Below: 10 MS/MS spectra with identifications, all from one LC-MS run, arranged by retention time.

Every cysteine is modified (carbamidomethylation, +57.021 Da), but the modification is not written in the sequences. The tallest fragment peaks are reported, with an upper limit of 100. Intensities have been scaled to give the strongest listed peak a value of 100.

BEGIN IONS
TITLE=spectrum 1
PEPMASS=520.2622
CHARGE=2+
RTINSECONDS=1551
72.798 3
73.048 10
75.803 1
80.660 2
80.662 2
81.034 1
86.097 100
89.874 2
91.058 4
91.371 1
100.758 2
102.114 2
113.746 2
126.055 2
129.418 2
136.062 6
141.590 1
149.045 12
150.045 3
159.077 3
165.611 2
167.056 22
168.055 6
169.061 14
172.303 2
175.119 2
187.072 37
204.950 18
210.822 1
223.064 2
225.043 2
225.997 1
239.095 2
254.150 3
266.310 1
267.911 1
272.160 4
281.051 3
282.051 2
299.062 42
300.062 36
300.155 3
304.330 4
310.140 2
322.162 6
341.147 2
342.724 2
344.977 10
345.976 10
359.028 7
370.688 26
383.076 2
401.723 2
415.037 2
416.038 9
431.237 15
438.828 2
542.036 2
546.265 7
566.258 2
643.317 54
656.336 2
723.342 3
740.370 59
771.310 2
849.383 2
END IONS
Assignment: EGIPPDQQR
Confidence in the match: 0.90
Other candidates: none in contention
Modified residues: none
Chemical formula: C43H70N14O16
Mass error: +0.4 ppm
Measured neutral mass: 1038.510 Da
Order not shown by the fragments: E1-G2
Interpreted peaks: Imm-L/I (86.097), a(2) (159.077), b(2)-H2O (169.061), y(1) (175.119), b(2) (187.072), a(3) (272.160), b(3) (300.155), int. PPD (310.140), y(5)++ (322.162), int. PDQ (341.147), y(6)++ (370.688), y(3) (431.237), y(4) (546.265), int. PPDQQ (566.258), y(5) (643.317), y(6)-NH3 (723.342), y(6) (740.370)

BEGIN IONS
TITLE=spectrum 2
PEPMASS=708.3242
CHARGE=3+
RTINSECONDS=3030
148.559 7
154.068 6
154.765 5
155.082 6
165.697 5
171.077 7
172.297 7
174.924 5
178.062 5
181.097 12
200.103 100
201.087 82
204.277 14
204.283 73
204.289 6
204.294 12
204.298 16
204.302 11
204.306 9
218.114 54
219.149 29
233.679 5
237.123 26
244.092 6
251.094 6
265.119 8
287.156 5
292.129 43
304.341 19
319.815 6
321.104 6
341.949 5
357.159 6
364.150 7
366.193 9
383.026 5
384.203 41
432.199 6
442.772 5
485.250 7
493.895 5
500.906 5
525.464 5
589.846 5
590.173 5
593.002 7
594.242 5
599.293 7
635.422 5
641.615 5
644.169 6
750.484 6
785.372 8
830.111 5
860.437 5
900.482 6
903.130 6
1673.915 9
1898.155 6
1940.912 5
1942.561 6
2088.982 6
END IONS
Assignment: FVHTNWTGHGGSVSSSTYQA
Confidence in the match: 0.90
Other candidates: none in contention
Modified residues: none
Chemical formula: C93H131N27O31
Mass error: +0.2 ppm
Measured neutral mass: 2121.951 Da
Order not shown by the fragments: F1-H3, T7-Y18, Q19-A20
Interpreted peaks: y(2)-H2O (200.103), y(2)-NH3 (201.087), y(2) (218.114), a(2) (219.149), y(3)-NH3 (364.150), b(3)-H2O (366.193), b(3) (384.203), b(4) (485.250), b(5) (599.293), b(6) (785.372)

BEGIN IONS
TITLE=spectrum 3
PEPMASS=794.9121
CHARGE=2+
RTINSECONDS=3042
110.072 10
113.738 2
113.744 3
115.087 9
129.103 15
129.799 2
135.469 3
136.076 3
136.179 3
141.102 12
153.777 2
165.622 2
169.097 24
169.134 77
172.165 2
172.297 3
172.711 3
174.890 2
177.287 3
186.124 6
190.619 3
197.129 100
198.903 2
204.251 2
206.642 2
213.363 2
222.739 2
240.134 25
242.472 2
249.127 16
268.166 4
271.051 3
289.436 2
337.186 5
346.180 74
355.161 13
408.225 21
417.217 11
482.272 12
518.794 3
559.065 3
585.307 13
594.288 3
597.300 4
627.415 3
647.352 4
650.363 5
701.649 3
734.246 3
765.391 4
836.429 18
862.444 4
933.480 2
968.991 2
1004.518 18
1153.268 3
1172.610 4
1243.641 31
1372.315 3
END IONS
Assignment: GGKPEQPAAPAPAAPVM
Confidence in the match: 0.99
Other candidates: none in contention
Modified residues: none
Chemical formula: C70H113N19O21S
Mass error: +1.1 ppm
Measured neutral mass: 1587.810 Da
Order not shown by the fragments: G1-Q6, P7-A8, P12-A13, V16-M17
Interpreted peaks: int. PAA (240.134), y(2) (249.127), int. APV (268.166), int. PAAP (337.186), y(3) (346.180), int. PEQ (355.161), int. PAAPA (408.225), y(4) (417.217), y(6) (585.307), int. PEQPAA (594.288), b(6) (597.300), b(8) (765.391), b(9) (836.429), b(10) (933.480), b(11) (1004.518), b(13) (1172.610), b(14) (1243.641)

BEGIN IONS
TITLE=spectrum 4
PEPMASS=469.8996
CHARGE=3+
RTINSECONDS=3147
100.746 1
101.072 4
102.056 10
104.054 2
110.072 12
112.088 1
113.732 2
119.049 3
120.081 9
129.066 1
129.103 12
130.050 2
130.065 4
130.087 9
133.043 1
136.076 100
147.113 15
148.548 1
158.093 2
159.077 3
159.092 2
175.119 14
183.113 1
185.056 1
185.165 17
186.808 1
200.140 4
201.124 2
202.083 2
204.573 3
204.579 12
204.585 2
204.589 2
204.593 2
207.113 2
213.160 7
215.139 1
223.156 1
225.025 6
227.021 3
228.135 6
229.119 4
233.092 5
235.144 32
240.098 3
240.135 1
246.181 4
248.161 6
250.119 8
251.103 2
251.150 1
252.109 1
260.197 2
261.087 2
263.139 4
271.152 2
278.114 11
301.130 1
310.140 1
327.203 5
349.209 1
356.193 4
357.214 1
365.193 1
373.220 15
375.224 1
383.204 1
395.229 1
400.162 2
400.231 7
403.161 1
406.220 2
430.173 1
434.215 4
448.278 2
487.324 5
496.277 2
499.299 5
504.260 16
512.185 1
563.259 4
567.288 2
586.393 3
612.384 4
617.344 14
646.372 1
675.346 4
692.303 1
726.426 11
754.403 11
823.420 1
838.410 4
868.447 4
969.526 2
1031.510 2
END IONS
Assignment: YVNYNHIMPTR
Confidence in the match: 0.99
Other candidates: none in contention
Modified residues: none
Chemical formula: C63H94N18O17S
Mass error: +0.3 ppm
Measured neutral mass: 1406.677 Da
Order not shown by the fragments: Y1-V2, P9-T10
Interpreted peaks: Imm-M (104.054), Imm-H (110.072), Imm-R-NH3 (112.088), Imm-Y (136.076), y(1)-NH3 (158.093), y(1) (175.119), int. HI-CO (223.156), a(2) (235.144), int. NY-CO (250.119), int. HI (251.150), int. NH (252.109), b(2) (263.139), int. NY (278.114), y(3)-NH3 (356.193), int. NHI (365.193), y(3) (373.220), y(4) (504.260), y(5) (617.344), y(6) (754.403), y(7) (868.447), y(8) (1031.510)
Probably co-isolated: RNYEEQVINLK [z=3] - y(1) (147.113), y(2) (260.197), b(2) (271.152), b(3) (434.215), y(4) (487.324), b(4) (563.259), y(5) (586.393), b(5) (692.303)

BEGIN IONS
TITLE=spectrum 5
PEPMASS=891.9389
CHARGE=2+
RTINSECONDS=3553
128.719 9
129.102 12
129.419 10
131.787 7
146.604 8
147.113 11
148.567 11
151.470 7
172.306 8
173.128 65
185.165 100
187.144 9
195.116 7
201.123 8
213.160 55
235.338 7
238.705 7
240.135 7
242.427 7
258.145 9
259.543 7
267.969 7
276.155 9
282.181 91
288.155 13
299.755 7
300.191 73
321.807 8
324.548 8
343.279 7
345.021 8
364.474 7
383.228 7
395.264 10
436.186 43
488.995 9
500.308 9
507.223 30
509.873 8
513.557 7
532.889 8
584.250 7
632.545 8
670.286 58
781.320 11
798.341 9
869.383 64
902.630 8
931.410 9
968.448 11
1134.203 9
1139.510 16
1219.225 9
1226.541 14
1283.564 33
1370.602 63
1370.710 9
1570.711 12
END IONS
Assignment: LVSISGSGNVAQYACEK
Confidence in the match: 0.99
Other candidates: none in contention
Modified residues: only the fixed ones
Chemical formula: C75H123N21O27S
Mass error: +0.8 ppm
Measured neutral mass: 1781.863 Da
Order not shown by the fragments: L1-V2, G8-N9
Interpreted peaks: y(1)-H2O (129.102), y(1) (147.113), int. SI-CO (173.128), a(2) (185.165), int. SI (201.123), b(2) (213.160), y(2)-H2O (258.145), y(2) (276.155), b(3)-H2O (282.181), int. SIS (288.155), b(3) (300.191), b(4)-H2O (395.264), y(3) (436.186), b(5) (500.308), y(4) (507.223), y(5) (670.286), y(6)-NH3 (781.320), y(6) (798.341), y(7) (869.383), y(8) (968.448), y(10) (1139.510), y(11) (1226.541), y(12) (1283.564), y(13) (1370.602), y(15) (1570.711)

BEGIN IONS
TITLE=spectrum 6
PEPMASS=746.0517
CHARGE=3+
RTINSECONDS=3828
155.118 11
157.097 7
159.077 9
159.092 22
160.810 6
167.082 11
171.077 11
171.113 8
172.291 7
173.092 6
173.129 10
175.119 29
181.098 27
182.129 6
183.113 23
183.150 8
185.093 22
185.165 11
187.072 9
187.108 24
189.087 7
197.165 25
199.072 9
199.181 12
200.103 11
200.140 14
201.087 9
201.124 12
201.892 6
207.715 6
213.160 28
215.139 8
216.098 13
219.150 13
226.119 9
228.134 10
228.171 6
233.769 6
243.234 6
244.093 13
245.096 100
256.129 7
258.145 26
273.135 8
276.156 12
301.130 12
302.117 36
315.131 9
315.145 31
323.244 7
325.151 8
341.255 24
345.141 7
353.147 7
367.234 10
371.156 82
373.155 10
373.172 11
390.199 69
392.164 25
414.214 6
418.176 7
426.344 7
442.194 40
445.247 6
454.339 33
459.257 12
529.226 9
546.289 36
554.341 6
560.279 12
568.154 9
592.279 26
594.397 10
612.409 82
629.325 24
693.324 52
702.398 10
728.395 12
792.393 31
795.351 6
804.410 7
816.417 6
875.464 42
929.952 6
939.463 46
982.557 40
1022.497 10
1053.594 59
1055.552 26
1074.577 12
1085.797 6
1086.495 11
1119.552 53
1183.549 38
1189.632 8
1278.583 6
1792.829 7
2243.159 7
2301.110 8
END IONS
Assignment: KVIISAPSADAPM[Oxidation]FVM[Oxidation]GVNEK
Confidence in the match: 0.99
Other candidates: none in contention
Modified residues: oxidation on M13 and oxidation on M16
Chemical formula: C98H162N24O31S2
Mass error: +2.4 ppm
Measured neutral mass: 2235.133 Da
Order not shown by the fragments: K1-V2, S5-A6, P7-D10, G17-V18, E20-K21
Interpreted peaks: b(2) (228.171), int. SAP (256.129), y(2)-H2O (258.145), y(2) (276.156), b(3)-H2O (323.244), b(3) (341.255), int. SADA (345.141), int. PSAD (371.156), y(3)-NH3 (373.172), y(3) (390.199), int. PM[Oxidation]F (392.164), int. M[Oxidation]GVN (418.176), a(4) (426.344), int. PSADA (442.194), b(4) (454.339), y(5) (546.289), y(10)-CH4SO++ (560.279), y(10)++ (592.279), b(6)-H2O (594.397), b(6) (612.409), y(6)-CH4SO (629.325), y(6) (693.324), y(7)-CH4SO (728.395), y(7) (792.393), y(8)-CH4SO (875.464), y(8) (939.463), b(10) (982.557), y(9)-CH4SO (1022.497), b(11) (1053.594), y(9) (1086.495), y(10)-CH4SO (1119.552), y(10) (1183.549)

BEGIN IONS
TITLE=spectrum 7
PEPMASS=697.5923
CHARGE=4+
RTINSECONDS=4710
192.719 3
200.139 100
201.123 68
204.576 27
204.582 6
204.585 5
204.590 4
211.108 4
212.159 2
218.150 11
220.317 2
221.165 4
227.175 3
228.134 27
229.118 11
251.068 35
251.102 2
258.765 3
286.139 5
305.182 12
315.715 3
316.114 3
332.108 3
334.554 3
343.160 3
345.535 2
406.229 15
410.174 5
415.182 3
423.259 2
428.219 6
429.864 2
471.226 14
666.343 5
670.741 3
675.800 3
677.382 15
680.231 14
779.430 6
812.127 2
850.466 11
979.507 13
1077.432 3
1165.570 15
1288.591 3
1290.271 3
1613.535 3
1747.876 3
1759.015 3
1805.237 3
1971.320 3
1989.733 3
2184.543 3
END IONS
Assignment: NLDDTIDDGRLREEFSAYGTITSAK
Confidence in the match: 0.90
Other candidates: none in contention
Modified residues: none
Chemical formula: C118H187N33O45
Mass error: +1.5 ppm
Measured neutral mass: 2786.340 Da
Order not shown by the fragments: N1-L2, D4-Y18, G19-I21, A24-K25
Interpreted peaks: a(2) (200.139), y(2)-NH3 (201.123), b(2)-NH3 (211.108), y(2) (218.150), b(2) (228.134), int. LD (229.118), y(3) (305.182), int. DDT (332.108), b(3) (343.160), y(4) (406.229), y(7) (677.382)

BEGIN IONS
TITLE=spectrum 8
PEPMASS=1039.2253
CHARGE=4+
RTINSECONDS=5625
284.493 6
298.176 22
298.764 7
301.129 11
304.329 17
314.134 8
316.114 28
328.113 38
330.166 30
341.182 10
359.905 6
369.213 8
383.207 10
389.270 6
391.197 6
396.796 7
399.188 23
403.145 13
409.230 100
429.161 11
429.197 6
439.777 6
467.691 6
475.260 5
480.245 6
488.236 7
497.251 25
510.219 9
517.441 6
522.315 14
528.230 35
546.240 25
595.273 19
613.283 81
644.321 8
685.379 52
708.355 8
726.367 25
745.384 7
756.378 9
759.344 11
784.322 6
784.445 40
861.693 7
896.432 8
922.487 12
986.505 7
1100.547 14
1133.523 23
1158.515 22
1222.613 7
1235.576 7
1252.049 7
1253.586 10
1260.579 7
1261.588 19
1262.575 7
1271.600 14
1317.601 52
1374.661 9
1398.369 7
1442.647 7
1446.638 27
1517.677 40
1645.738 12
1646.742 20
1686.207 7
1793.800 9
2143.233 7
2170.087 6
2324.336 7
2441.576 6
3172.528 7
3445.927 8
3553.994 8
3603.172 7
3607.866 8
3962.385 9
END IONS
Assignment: TVESEPLSAEDLPVWNFDGSSTFQAEGCNSDVYLHPR
Confidence in the match: 0.90
Other candidates: none in contention
Modified residues: only the fixed ones
Chemical formula: C181H265N47O64S
Mass error: +1.8 ppm
Measured neutral mass: 4152.872 Da
Order not shown by the fragments: T1-E3, S4-E5, P6-L7, S8-D11, P13-F23, S30-D31, H35-R37
Interpreted peaks: int. PLS (298.176), int. WN (301.129), int. SEP (314.134), int. AED (316.114), b(3) (330.166), int. PLSA (369.213), int. PVW (383.207), b(4)-H2O (399.188), int. SAED (403.145), y(3) (409.230), int. AEDL (429.197), int. PVWN (497.251), y(4) (522.315), b(5)-H2O (528.230), b(5) (546.240), int. PLSAED (613.283), int. PVWNF (644.321), y(5) (685.379), b(7) (756.378), y(13)++ (759.344), y(6) (784.445), b(9)-H2O (896.432), y(8) (986.505), y(9) (1100.547), b(11) (1158.515), b(12)-H2O (1253.586), y(10) (1260.579), b(12) (1271.600), y(11) (1317.601), y(12) (1446.638), y(13) (1517.677), y(14) (1645.738), y(14) isotope (1646.742)

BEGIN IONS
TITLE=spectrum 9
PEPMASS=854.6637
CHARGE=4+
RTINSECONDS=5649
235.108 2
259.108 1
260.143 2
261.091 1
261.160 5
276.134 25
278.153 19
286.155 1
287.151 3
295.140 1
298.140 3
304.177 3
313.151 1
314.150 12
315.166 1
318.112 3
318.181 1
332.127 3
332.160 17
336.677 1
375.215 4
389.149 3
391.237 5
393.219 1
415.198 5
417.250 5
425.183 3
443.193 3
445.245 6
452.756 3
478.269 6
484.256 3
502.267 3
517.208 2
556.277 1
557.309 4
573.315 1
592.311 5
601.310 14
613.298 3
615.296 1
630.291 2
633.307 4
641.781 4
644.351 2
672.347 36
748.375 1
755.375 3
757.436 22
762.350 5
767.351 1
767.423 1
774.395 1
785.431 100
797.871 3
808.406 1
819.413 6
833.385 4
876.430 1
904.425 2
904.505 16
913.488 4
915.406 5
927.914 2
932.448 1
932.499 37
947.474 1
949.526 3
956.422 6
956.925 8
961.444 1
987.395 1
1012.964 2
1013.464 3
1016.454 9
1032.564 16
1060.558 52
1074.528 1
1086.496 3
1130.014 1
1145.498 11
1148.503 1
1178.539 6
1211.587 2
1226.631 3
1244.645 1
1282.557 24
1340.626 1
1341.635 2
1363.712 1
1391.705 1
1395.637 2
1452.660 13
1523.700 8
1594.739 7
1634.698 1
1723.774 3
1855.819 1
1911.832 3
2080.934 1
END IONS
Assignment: FRAPEALFQPSFLGMEAAGIHETCYNSIMK
Confidence in the match: 0.99
Other candidates: none in contention
Modified residues: only the fixed ones
Chemical formula: C153H231N39O44S3
Mass error: +1.7 ppm
Measured neutral mass: 3414.626 Da
Order not shown by the fragments: F1-R2, P4-E5, M29-K30
Interpreted peaks: int. SF (235.108), y(2)-H2O (260.143), int. ME (261.091), int. LF (261.160), int. FQ (276.134), y(2) (278.153), b(2)-NH3 (287.151), int. QPS-H2O (295.140), int. APE (298.140), b(2) (304.177), int. QPS (313.151), int. PSF-H2O (314.150), int. NSI (315.166), int. GME (318.112), int. FLG (318.181), int. MEA (332.127), int. PSF (332.160), b(6)++ (336.677), b(3) (375.215), int. GMEA (389.149), y(3) (391.237), b(7)++ (393.219), int. PSFL (445.245), y(4) (478.269), int. PSFLG (502.267), a(5) (573.315), y(5) (592.311), b(5) (601.310), int. PSFLGM (633.307), y(10)++ (641.781), a(6) (644.351), b(6) (672.347), y(6) (755.375), a(7) (757.436), y(13)++ (762.350), b(7)-H2O (767.423), b(7) (785.431), y(14)++ (797.871), a(8) (904.505), y(7) (915.406), y(16)++ (927.914), b(8) (932.499), y(17)++ (956.422), y(17)++ isotope (956.925), y(18)++ (1012.964), y(18)++ isotope (1013.464), y(8) (1016.454), a(9) (1032.564), b(9) (1060.558), y(19)++ (1086.496), y(20)++ (1130.014), y(9) (1145.498), y(21)++ (1178.539), b(11)-H2O (1226.631), b(11) (1244.645), y(10) (1282.557), a(12) (1363.712), b(12) (1391.705), y(11) (1395.637), y(12) (1452.660), y(13) (1523.700), y(14) (1594.739), y(15) (1723.774), y(17) (1911.832)

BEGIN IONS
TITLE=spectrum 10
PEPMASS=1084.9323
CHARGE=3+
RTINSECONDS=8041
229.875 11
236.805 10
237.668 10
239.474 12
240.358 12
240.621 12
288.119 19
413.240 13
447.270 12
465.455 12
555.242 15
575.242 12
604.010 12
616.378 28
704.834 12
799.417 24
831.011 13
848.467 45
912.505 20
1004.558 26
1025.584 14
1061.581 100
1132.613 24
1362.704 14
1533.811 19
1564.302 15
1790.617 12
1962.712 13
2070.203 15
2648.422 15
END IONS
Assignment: SEAVADLLLLDVAPLSLGIETAGGVMTSLIQR
Confidence in the match: 0.90
Other candidates: none in contention
Modified residues: none
Chemical formula: C143H246N36O47S
Mass error: +2.0 ppm
Measured neutral mass: 3251.775 Da
Order not shown by the fragments: S1-A3, V4-L8, D11-I19, E20-T21, G24-V25, M26-T27, S28-R32
Interpreted peaks: b(3) (288.119), int. ADLL (413.240), b(6)-H2O (555.242), y(5) (616.378), b(8) (799.417), y(7) (848.467), b(9) (912.505), y(9) (1004.558), b(10) (1025.584), y(10) (1061.581), y(11) (1132.613), y(13) (1362.704)

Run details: Proteins were cut into peptides with trypsin. Which instrument? Q Exactive.